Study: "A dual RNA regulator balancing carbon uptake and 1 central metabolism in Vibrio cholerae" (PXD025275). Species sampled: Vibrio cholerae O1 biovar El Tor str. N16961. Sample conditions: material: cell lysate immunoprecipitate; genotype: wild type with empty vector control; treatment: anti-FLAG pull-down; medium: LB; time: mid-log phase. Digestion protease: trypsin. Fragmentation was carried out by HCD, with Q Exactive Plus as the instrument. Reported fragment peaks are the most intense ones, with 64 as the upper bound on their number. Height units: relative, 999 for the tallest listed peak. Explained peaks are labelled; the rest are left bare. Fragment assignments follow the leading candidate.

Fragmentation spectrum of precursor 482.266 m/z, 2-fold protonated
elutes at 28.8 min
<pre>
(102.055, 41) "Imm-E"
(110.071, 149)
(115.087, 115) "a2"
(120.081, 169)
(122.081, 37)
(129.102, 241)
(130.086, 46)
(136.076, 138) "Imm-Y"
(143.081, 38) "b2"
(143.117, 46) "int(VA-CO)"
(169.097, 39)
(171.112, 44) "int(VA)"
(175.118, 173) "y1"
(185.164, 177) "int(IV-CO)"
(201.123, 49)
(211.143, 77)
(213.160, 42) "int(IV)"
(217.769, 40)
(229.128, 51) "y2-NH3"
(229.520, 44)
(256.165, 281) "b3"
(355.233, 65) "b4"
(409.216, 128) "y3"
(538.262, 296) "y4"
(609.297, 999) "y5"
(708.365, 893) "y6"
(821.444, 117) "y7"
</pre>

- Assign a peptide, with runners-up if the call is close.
  AAIVAEYAR - almost certain